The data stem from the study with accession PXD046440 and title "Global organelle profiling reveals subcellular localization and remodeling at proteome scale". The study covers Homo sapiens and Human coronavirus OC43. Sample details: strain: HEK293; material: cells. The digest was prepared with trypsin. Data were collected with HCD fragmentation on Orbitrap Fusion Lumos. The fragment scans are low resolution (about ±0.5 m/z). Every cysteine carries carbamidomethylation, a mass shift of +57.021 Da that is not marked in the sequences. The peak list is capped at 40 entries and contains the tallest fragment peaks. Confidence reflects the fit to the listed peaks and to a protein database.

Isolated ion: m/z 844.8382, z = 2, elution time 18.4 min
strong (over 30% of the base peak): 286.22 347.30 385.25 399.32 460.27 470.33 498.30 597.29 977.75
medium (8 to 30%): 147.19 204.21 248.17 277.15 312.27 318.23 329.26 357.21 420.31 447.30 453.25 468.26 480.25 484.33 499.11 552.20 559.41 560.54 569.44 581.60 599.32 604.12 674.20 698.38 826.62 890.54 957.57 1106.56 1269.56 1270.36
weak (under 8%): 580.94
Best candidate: DSGCYESSENLENGK
ID confidence: strong, 90%
Other possibilities: none found
PTMs: only the fixed ones
Elemental formula: C66H101N19O31S
Monoisotopic mass: 1687.6632 Da
Precursor mass error: -0.8 ppm
Explained intensity: 17%
Bond coverage: 8 of 14
Protein: SAM and SH3 domain-containing protein 1 (SASH1, O94885)
Organism: Homo sapiens
Precursor neutral mass: 1687.662 Da
Peak identities: y_1+ = 147.19; y_2+ = 204.21; y_3+ = 318.23; b_4+ = 420.31; y_4+ = 447.30; y_9-H2O++ = 480.25; y_8+ = 890.54; y_9+ = 977.75; y_10+ = 1106.56; y_11+ = 1269.56